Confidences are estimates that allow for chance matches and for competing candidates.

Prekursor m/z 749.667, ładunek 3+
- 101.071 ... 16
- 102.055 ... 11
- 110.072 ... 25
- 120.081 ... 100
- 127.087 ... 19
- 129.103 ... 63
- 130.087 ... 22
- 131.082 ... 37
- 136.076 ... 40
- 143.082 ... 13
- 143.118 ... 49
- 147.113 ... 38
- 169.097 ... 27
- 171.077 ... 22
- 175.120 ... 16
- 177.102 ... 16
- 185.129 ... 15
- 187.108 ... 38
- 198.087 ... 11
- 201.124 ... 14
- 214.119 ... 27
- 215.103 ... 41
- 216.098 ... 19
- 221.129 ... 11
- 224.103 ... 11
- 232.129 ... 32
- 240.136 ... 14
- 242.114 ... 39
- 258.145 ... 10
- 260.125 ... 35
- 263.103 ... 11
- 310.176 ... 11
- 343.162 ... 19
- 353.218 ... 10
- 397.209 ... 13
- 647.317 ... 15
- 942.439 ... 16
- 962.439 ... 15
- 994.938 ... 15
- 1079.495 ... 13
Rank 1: [Carbamidomethyl]-TTFDEAM[Oxidation]ADLHTLSEDSYK
ID confidence: tentative
Observed mass: 2245.979 Da
Fragment ions: immonium E (102.055), immonium H (110.072), immonium F (120.081), y1-H2O (129.103), y1-NH3 (130.087), a1 (131.082), immonium Y (136.076), y1 (147.113), int LS (201.124), a2 (232.129), b2-H2O (242.114), b2 (260.125), int FD (263.103), y2 (310.176), y3 (397.209), y8 (942.439), y9 (1079.495)

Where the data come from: Organism of origin: Homo sapiens. The study evaluates tape stripping of the stratum corneum as a non-invasive way to profile the skin proteome in actinic keratosis. Tape strips from lesional and normal skin of five patients were analysed by label-free LC-MS/MS, each in two technical replicate injections. The sample: material: skin stratum corneum (tape strip); clinical group: actinic keratosis lesion. Digested with trypsin. Peptides were fragmented with HCD and the spectra were recorded on Q Exactive.